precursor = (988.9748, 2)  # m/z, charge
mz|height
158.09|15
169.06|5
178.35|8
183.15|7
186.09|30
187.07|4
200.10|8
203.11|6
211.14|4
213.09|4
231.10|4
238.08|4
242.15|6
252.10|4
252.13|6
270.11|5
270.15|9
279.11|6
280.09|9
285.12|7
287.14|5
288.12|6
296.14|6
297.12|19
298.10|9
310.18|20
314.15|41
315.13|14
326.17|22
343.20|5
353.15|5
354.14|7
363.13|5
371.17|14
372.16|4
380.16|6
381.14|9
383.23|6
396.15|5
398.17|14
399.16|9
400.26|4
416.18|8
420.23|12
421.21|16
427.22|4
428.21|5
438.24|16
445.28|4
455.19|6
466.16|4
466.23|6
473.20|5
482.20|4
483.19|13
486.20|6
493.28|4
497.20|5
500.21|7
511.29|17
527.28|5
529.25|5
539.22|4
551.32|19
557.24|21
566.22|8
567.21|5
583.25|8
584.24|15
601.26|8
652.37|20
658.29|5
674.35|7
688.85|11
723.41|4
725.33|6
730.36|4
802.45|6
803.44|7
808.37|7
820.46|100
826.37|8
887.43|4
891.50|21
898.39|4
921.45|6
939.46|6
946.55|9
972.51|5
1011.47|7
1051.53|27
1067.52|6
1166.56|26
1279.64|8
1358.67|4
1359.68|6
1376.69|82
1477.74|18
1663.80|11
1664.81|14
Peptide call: NAQGETPLDC[Carbamidomethyl]APATLQYK
P(correct): 0.99
Modified residues: carbamidomethylation on C10; Explained intensity: 76%; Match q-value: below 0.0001; Neutral mass: 1975.935 Da; Stretches of unproven order: N1-A2, Y17-K18
Peak identities: 310.18 is y2 | 438.24 is y3 | 551.32 is y4 | 652.37 is y5 | 723.41 is y6 | 820.46 is y7 | 891.50 is y8 | 1051.53 is y9 | 1166.56 is y10 | 1279.64 is y11 | 1376.69 is y12 | 688.85 is y12²⁺ | 1477.74 is y13 | 1663.80 is y15 | 186.09 is b2 | 314.15 is b3 | 371.17 is b4 | 500.21 is b5 | 601.26 is b6 | 420.23 is y3-H2O | 421.21 is y3-NH3 | 802.45 is y7-H2O | 1358.67 is y12-H2O | 1359.68 is y12-NH3 | 730.36 is y13-H2O²⁺ | 887.43 is y16-H2O²⁺ | 169.06 is b2-NH3 | 296.14 is b3-H2O | 297.12 is b3-NH3 | 354.14 is b4-NH3 | 482.20 is b5-H2O | 483.19 is b5-NH3 | 583.25 is b6-H2O | 584.24 is b6-NH3 | 158.09 is a2 | 183.15 is PL-CO internal | 187.07 is GE internal | 200.10 is AQ internal | 211.14 is PL internal | 213.09 is ET-H2O internal | 231.10 is ET internal | 242.15 is LQ internal | 252.13 is PAT-H2O internal | 270.11 is GET-H2O internal | 270.15 is PAT internal | 288.12 is GET internal | 315.13 is QGE internal | 326.17 is PLD internal | 343.20 is TLQ internal | 383.23 is PATL internal | 416.18 is QGET internal | 427.22 is TPLD internal | 486.20 is PLDC[Carbamidomethyl] internal | 511.29 is PATLQ internal | 557.24 is PLDC[Carbamidomethyl]A internal | 674.35 is PATLQY internal | 1664.81 is y15+i

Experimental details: Origin (species): Arabidopsis thaliana. Sample details: material: whole seedlings; time: 11 days old. The sample was digested using trypsin. The peptide ions were fragmented by HCD; the mass spectrometer was Orbitrap Fusion Lumos.